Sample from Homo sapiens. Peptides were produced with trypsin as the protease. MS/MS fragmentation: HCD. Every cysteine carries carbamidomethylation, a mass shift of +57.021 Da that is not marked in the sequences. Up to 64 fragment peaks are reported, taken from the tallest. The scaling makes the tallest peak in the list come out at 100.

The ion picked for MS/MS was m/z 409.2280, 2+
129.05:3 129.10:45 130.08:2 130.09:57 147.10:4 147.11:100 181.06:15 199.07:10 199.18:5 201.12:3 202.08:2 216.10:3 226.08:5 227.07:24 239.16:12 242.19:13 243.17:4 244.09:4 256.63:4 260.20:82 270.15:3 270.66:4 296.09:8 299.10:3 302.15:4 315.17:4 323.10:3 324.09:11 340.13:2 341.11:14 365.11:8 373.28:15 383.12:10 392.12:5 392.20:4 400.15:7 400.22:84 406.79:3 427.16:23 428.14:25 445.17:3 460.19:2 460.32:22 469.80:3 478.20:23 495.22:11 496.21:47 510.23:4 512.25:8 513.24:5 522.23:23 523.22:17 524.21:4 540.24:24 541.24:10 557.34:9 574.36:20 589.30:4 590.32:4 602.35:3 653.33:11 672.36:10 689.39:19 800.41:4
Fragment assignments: 147.11 -> y1 +K, 260.20 -> y2 +L, 373.28 -> y3 +I, 460.32 -> y4 +S, 574.36 -> y5 +N, 689.39 -> y6 +D, 244.09 -> b2 +QD, 445.17 -> b4 +NS, 129.10 -> y1-H2O, 130.09 -> y1-NH3, 242.19 -> y2-H2O, 243.17 -> y2-NH3, 557.34 -> y5-NH3, 672.36 -> y6-NH3, 226.08 -> b2-H2O, 227.07 -> b2-NH3, 340.13 -> b3-H2O, 341.11 -> b3-NH3, 427.16 -> b4-H2O, 428.14 -> b4-NH3, 540.24 -> b5-H2O, 653.33 -> b6-H2O, 216.10 -> a2, 400.22 -> precursor-H2O²⁺, 201.12 -> int. SI, 202.08 -> int. NS, 315.17 -> int. NSI
Potential peptides:
  QDNSILK | 0.99
PTMs: none
Theoretical neutral mass: 816.4341 Da
Precursor error: +8.9 ppm
Intensity explained: 68%
Bond coverage: 6 of 6
Precursor neutral mass: 816.441 Da
Order not shown by the fragments: none